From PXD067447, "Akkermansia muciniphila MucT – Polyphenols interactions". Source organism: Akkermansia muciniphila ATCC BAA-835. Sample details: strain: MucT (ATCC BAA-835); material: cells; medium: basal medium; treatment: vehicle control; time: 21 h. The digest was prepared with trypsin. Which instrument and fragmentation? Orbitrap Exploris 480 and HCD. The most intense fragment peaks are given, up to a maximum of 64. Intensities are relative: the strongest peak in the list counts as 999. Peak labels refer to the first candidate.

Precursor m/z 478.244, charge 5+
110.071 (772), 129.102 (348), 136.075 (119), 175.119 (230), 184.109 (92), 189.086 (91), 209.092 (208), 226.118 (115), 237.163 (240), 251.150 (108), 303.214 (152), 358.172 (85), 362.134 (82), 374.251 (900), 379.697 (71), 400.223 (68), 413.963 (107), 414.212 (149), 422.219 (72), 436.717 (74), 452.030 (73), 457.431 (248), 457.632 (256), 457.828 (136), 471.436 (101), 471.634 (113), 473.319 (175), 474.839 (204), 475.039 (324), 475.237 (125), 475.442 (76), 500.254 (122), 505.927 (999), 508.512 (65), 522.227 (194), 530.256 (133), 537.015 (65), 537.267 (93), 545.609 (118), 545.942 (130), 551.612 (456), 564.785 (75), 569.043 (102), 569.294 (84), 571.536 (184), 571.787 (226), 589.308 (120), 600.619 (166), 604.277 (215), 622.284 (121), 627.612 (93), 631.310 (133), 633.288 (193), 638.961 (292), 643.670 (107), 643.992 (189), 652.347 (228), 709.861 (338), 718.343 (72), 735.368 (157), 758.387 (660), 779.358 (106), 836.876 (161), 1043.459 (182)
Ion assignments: 110.071: immonium H | 136.075: immonium Y | 175.119: y1 | 226.118: b2-NH3 | 237.163: y4++ | 251.150: int IH | 303.214: y2 | 358.172: b3 | 374.251: y3 | 400.223: y7++ | 414.212: int YIH | 436.717: b7++ | 473.319: y4 | 474.839: precursor-NH3^5 | 475.039: precursor-NH3^5 13C | 475.237: precursor-NH3^5 13C2 | 475.442: precursor-NH3^5 13C3 | 505.927: y13+++ | 530.256: b13+++ | 551.612: y14+++ | 589.308: y15+++ | 600.619: b15+++ | 604.277: b5-H2O | 622.284: b5 | 638.961: b16+++ | 652.347: y11++ | 709.861: y12++ | 718.343: b6-NH3 | 735.368: b6 | 758.387: y13++
Proposed peptide: NKDTYIHPDNSRFPNDVAKR
Certainty: 99%
Matched intensity: 63%
Cleavages seen: 12 of 19
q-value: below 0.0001
Source protein: Sulfatase (Amuc_0451, B2UNH7)
Species: Akkermansia muciniphila